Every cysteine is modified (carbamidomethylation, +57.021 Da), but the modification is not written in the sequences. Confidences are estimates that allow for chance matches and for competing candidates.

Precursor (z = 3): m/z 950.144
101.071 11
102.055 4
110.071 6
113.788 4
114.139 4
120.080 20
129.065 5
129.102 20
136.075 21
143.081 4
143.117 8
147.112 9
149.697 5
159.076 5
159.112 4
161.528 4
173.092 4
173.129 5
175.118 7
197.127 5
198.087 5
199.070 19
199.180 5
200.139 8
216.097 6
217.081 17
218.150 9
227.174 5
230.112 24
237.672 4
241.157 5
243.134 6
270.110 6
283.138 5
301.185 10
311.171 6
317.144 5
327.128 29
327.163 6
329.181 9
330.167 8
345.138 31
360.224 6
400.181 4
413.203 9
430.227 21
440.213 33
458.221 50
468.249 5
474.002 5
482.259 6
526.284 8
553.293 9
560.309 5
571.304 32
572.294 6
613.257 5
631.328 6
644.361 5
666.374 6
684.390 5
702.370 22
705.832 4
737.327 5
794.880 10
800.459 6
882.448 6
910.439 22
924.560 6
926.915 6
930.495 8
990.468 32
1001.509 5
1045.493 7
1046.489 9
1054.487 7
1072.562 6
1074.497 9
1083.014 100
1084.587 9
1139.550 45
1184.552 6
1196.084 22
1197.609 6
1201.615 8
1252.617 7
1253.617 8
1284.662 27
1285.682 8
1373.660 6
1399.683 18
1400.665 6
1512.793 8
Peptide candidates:
#1 GASEIILGQCGSYLDEAGNIRPISEAK [99%]
Modifications: only the fixed ones
Formula: C121H198N34O43S
Monoisotopic mass: 2847.4073 Da
Share of listed intensity explained: 60%
Bonds covered: 13 of 26
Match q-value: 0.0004
Source protein: Calcium-transporting ATPase PAT1 (patA, P54678)
Taxon: Dictyostelium discoideum
Order taken from the database: G1-A2, C10-Y13, L14-I20, P22-E25
Matched peaks:
m/z 101.071: a2
m/z 102.055: E immonium
m/z 129.065: b2
m/z 129.102: y1-H2O
m/z 136.075: Y immonium
m/z 147.112: y1
m/z 159.076: AS internal
m/z 198.087: b3-H2O
m/z 199.070: SE-H2O internal
m/z 199.180: II-CO internal
m/z 200.139: y2-H2O
m/z 216.097: b3
m/z 217.081: SE internal
m/z 218.150: y2
m/z 227.174: II internal
m/z 243.134: EI internal
m/z 317.144: a4
m/z 327.128: b4-H2O
m/z 329.181: y3-H2O
m/z 330.167: y3-NH3
m/z 345.138: b4
m/z 430.227: a5
m/z 440.213: b5-H2O
m/z 458.221: b5
m/z 553.293: b6-H2O
m/z 571.304: b6
m/z 644.361: y6
m/z 666.374: b7-H2O
m/z 684.390: b7
m/z 800.459: y7
m/z 990.468: y18²⁺
m/z 1045.493: y19-H2O²⁺
m/z 1054.487: y19²⁺
m/z 1074.497: y20-NH3²⁺
m/z 1083.014: y20²⁺
m/z 1139.550: y21²⁺
m/z 1196.084: y22²⁺
m/z 1252.617: y23²⁺
m/z 1512.793: y14

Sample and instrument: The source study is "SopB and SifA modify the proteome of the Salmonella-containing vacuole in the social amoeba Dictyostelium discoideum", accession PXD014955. The study's record names Dictyostelium discoideum and Salmonella enterica subsp. enterica serovar Typhimurium str. 14028S. Conditions of this sample: fraction: gel slice 3. The peptides result from digestion with trypsin. Instrument: Q Exactive (fragmentation by HCD).